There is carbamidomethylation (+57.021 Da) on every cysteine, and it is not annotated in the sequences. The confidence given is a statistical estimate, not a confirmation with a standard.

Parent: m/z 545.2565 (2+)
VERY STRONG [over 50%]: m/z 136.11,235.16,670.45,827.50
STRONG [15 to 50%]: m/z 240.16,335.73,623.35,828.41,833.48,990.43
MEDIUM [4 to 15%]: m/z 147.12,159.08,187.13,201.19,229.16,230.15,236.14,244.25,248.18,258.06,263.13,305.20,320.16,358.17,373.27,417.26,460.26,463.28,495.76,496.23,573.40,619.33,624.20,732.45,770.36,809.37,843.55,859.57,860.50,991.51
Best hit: VYGFCGTGTK
Confidence: 99%
Modified residues: only the fixed ones | Molecular formula: C48H72N12O15S | Matched intensity: 52% | Cleavages seen: 8 of 9 | From protein: Fibronectin type III domain protein (Nmar_1047, A9A3L1) | Residues: 878-887 | Organism: Nitrosopumilus maritimus | Order not shown by the fragments: G6-T7
Interpreted peaks: 136.11 (imm. Y), 147.12 (y1), 235.16 (a2), 248.18 (y2), 263.13 (b2), 305.20 (y3), 320.16 (b3), 463.28 (y5), 495.76 (y9^2+), 623.35 (y6), 624.20 (y6 isotope), 770.36 (y7), 809.37 (y8-18), 827.50 (y8), 828.41 (y8 isotope), 990.43 (y9), 991.51 (y9 isotope)

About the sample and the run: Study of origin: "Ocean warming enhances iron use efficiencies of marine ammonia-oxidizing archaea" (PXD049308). Derived from Nitrosopumilus maritimus SCM1. The study asks how growth temperature and iron availability interact to shape iron requirements and iron use efficiency in the marine ammonia-oxidizing archaeon Nitrosopumilus maritimus SCM1. Cultures were grown at 23, 27 and 32 °C under low-iron (250 nM) and high-iron (1.25 µM) conditions, and whole-cell proteomes were compared. The proteins underwent trypsin digestion. Source instrument: Orbitrap Fusion. The fragment scans are low resolution (about ±0.5 m/z).